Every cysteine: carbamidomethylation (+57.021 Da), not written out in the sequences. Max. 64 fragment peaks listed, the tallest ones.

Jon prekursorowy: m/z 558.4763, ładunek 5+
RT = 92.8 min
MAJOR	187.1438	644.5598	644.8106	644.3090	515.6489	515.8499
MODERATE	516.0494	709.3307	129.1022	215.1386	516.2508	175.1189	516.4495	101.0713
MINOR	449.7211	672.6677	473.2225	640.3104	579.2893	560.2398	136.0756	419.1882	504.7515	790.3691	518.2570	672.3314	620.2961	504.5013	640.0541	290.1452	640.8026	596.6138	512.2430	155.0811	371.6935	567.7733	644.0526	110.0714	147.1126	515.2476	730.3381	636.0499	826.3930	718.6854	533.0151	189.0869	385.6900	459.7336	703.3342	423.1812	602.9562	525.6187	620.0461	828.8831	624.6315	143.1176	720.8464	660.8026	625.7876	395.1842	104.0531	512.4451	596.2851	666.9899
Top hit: TLPGMHHPIQMKPADSEKSNAVEDR
Certainty: 99%
Modified residues: none
Calculated mass: 2787.3432 Da
Precursor error: +0.7 ppm
Explained intensity: 50%
Bonds covered: 13 of 24
Protein match: CUGBP Elav-like family member 2 (CELF2, O95319)
Species: Homo sapiens
Order not fixed by the main ion series: T1-L2, G4-H7, P8-K12, A14-D15, S16-E17, N20-A21
Matched peaks: 101.07 [Q immonium], 104.05 [M immonium], 110.07 [H immonium], 175.12 [y1], 187.14 [a2], 215.14 [b2], 290.15 [y2], 419.19 [y3], 423.18 [int. PGMH], 459.73 [y8++], 473.22 [y13+++], 515.25 [y9-H2O++], 515.65 [y23^5], 515.85 [y23^5 isotope], 516.05 [y23^5 2nd isotope], 516.25 [y23^5 3rd isotope], 518.26 [y4], 560.24 [int. PGMHH], 567.77 [y10++], 660.80 [y12++], 672.33 [y18+++], 672.67 [y18+++ isotope], 703.33 [y6], 709.33 [y13++], 790.37 [y7], 826.39 [y22+++]

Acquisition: Source species: Homo sapiens. Conditions of this sample: strain: K562; material: nuclei; treatment: UV crosslinking; dose: 0.4 J/cm2 UVC; extract: serial poly(A) RNA interactome capture; method: nanoLC-MS/MS Q Exactive Plus, data-dependent; fraction: strong anion exchange pH 11. Proteolysis: trypsin. Fragmented by HCD.